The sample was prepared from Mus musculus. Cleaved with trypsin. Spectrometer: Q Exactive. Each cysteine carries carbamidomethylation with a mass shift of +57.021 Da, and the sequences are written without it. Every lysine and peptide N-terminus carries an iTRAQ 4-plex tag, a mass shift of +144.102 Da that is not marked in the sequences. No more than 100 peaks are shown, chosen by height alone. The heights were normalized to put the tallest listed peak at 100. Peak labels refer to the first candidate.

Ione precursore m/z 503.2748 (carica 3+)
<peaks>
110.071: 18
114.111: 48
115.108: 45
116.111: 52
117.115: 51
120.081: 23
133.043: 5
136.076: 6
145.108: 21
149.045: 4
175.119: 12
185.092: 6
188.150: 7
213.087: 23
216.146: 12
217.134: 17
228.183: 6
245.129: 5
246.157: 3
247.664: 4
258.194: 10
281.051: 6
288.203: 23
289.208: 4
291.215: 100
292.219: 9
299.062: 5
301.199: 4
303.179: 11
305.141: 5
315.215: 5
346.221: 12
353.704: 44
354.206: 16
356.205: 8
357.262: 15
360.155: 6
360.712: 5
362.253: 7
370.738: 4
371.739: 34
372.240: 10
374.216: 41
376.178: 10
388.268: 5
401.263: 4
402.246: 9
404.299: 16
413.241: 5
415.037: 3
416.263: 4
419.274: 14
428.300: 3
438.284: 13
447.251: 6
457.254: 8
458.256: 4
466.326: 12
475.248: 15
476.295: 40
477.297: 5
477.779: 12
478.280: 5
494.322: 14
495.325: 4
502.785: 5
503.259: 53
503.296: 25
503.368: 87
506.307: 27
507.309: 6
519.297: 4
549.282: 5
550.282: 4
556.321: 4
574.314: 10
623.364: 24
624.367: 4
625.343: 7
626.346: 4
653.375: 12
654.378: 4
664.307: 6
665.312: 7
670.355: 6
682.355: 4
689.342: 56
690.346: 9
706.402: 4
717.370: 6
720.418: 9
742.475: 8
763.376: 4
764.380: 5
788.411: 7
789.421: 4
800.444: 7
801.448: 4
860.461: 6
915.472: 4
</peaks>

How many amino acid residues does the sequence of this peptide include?
The peptide has 12 residues.

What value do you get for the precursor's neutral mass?
The value is 1506.803 Da, the product of (m/z − 1.00728) and 3.

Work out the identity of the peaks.
291.215 → y1 +K
362.253 → y2 +A
419.274 → y3 +G
476.295 → y4 +G
623.364 → y5 +F
720.418 → y6 +P
360.712 → y6++
305.141 → b1 +C
376.178 → b2 +A
475.248 → b3 +V
574.314 → b4 +V
689.342 → b5 +D
788.411 → b6 +V
401.263 → y3-H2O
402.246 → y3-NH3
447.251 → a3
413.241 → internal VVDV
120.081 → immonium F
133.043 → immonium C(cam)
145.108 → cleaved tag
114.111 → reporter
115.108 → reporter
116.111 → reporter
117.115 → reporter
292.219 → y1 iso1
477.297 → y4 iso1
624.367 → y5 iso1
690.346 → b5 iso1
789.421 → b6 iso1

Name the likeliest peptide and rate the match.
CAVVDVPFGGAK
Reliability: 99%
Close rivals: none

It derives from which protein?
Glutamate dehydrogenase 1, mitochondrial (Glud1, P26443), residues 172 to 183.